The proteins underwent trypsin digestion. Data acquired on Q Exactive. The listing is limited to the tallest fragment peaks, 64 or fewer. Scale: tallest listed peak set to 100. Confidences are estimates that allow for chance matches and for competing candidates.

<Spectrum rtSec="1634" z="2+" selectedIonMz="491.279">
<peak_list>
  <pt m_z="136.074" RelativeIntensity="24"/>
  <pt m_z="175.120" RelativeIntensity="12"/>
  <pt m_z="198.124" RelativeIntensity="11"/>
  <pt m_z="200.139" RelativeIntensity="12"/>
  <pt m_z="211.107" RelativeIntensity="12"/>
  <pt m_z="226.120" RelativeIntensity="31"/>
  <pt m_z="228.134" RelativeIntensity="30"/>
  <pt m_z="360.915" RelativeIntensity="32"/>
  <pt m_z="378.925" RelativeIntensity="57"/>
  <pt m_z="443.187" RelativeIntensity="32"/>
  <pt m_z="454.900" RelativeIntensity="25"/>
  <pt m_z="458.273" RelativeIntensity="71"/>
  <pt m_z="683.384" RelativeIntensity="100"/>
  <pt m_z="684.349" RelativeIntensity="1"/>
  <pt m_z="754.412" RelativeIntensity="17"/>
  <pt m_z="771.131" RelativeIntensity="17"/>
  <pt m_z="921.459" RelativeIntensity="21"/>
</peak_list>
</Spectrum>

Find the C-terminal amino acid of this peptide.
R = arginine.

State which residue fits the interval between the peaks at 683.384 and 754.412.
The gap comes to 71.028. The residue that fits is alanine (A), residue mass 71.037.

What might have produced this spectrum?
LNAPQPVSR
Probability: 99%

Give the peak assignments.
175.120: y1
458.273: y4
683.384: y6
754.412: y7
228.134: b2
211.107: b2-NH3
200.139: a2
198.124: int. PQ-CO
226.120: int. PQ